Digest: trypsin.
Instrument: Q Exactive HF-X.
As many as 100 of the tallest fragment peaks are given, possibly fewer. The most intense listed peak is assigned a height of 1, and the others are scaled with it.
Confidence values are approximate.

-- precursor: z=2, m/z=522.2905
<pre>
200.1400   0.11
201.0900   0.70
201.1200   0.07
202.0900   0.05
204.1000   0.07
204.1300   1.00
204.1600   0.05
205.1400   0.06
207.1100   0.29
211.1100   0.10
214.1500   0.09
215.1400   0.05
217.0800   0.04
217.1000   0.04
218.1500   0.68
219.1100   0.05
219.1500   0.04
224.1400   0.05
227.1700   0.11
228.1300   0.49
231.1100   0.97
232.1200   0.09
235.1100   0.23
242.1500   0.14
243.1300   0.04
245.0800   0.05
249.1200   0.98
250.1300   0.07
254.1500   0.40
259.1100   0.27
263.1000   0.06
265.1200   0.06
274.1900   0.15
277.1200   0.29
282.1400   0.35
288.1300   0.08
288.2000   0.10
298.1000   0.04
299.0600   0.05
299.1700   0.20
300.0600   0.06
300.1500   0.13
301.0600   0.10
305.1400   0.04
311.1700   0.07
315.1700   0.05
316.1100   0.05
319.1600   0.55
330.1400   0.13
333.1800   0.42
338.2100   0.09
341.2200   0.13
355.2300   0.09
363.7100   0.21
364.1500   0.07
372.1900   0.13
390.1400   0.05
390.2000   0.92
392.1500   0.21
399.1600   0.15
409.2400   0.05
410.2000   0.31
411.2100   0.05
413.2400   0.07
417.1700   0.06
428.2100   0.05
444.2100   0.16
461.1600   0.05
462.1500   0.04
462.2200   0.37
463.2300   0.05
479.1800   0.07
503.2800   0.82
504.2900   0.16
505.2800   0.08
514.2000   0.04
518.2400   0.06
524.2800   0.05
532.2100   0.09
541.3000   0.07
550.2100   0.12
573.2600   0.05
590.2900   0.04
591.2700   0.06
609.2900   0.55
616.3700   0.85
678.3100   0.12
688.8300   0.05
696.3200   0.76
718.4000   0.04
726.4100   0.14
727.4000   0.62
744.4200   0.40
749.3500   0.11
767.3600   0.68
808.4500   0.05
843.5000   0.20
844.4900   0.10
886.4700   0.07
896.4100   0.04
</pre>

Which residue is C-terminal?
Lysine, written K.

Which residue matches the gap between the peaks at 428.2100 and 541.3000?
A difference of 113.0900 is observed; it matches leucine or isoleucine (L/I), residue mass 113.0841.

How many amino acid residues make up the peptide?
The peptide is 10 residues long.

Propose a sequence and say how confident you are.
EAVQLIADGK (99%)

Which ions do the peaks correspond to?
319.16 = y3, 390.20 = y4, 503.28 = y5, 616.37 = y6, 744.42 = y7, 843.50 = y8, 201.09 = b2, 300.15 = b3, 428.21 = b4, 541.30 = b5, 372.19 = y4-H2O, 726.41 = y7-H2O, 727.40 = y7-NH3, 363.71 = y7-H2O^2+, 413.24 = y8-H2O^2+, 282.14 = b3-H2O, 410.20 = b4-H2O, 524.28 = b5-NH3, 299.17 = AVQ internal, 341.22 = VQL internal

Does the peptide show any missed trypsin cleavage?
No missed cleavages.

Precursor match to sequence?
+0.5 ppm, based on a calculated m/z of 522.2902.

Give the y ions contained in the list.
y3, y4, y5, y6, y7 and y8.